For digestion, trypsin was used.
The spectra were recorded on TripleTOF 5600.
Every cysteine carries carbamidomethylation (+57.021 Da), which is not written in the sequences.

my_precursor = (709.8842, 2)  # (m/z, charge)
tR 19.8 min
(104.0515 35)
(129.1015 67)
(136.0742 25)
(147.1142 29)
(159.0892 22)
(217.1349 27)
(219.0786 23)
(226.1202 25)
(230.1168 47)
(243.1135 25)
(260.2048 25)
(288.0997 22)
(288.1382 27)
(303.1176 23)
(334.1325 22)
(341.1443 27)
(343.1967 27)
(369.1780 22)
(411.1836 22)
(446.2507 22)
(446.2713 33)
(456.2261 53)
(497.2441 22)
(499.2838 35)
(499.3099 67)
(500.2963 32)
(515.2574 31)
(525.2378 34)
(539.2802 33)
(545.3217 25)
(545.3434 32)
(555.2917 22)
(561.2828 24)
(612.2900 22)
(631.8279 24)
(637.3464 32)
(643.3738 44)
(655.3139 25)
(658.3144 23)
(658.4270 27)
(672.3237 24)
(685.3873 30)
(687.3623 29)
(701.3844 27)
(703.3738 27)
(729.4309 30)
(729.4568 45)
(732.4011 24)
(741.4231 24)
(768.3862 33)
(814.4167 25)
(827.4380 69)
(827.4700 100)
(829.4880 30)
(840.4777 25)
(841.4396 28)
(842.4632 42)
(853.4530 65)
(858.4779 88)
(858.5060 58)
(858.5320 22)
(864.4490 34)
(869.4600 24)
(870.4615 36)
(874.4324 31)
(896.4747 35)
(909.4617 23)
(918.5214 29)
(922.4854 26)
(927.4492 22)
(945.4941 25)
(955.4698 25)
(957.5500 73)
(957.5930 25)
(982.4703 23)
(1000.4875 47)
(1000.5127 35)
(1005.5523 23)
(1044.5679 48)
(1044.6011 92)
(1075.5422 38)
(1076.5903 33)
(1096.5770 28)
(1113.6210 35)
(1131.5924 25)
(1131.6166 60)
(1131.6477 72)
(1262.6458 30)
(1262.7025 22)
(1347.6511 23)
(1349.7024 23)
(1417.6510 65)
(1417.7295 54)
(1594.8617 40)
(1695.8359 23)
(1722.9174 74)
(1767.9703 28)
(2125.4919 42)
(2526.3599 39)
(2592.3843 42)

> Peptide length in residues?
The peptide has 14 residues.

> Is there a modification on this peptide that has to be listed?
No, none.

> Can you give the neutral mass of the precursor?
A neutral mass of 1417.754 Da follows from (m/z − 1.00728) × 2.

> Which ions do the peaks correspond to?
1044.6011 y10; 957.5500 y9; 129.1015 a2; 1131.6166 y11; 858.5060 y8; 729.4568 y7; 1113.6210 y11-H2O; 104.0515 immonium M; 874.4324 b9; 1262.6458 y12; 147.1142 y1; 288.1382 b3; 840.4777 y8-H2O; 545.3217 y5; 631.8279 y12 2+

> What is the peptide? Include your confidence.
1) GVMSSVEAIVGELK (0.99)

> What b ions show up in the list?
b3 and b9.

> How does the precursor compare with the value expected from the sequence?
Calculated m/z: 709.8816; error: +3.6 ppm.

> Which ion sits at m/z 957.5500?
The identity of the m/z 957.5500 peak is y9: the last 9 residues (VEAIVGELK), charge 1+.

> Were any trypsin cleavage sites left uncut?
It has none.